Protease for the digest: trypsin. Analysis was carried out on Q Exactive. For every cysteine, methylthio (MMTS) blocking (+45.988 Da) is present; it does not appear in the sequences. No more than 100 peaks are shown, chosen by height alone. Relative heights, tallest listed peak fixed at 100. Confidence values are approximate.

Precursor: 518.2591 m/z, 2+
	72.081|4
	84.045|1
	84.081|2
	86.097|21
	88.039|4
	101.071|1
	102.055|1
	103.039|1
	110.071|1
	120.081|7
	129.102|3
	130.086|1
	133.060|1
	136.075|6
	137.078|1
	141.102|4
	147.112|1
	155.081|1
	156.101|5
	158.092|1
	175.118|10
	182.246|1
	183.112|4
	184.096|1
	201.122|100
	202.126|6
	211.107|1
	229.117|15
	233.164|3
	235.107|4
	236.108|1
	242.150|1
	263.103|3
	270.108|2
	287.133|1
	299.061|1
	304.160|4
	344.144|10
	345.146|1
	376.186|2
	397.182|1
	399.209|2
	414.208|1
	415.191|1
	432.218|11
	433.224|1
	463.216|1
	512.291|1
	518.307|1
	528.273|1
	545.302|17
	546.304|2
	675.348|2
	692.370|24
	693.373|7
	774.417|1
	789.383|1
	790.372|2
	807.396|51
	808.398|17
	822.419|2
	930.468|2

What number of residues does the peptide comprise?
A total of 8 residues.

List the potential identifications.
DIDFLQER, very high

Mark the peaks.
175.118 -> y1; 304.160 -> y2; 432.218 -> y3; 545.302 -> y4; 692.370 -> y5; 807.396 -> y6; 229.117 -> b2; 344.144 -> b3; 158.092 -> y1-NH3; 287.133 -> y2-NH3; 414.208 -> y3-H2O; 415.191 -> y3-NH3; 528.273 -> y4-NH3; 675.348 -> y5-NH3; 789.383 -> y6-H2O; 790.372 -> y6-NH3; 211.107 -> b2-H2O; 88.039 -> a1; 201.122 -> a2; 235.107 -> int. DF-CO; 242.150 -> int. LQ; 263.103 -> int. DF; 376.186 -> int. IDF; 84.045 -> immonium E-H2O; 86.097 -> immonium L/I; 101.071 -> immonium Q; 102.055 -> immonium E; 120.081 -> immonium F; 202.126 -> a2 isotope; 236.108 -> int. DF-CO isotope; 345.146 -> b3 isotope; 433.224 -> y3 isotope; 546.304 -> y4 isotope; 693.373 -> y5 isotope; 808.398 -> y6 isotope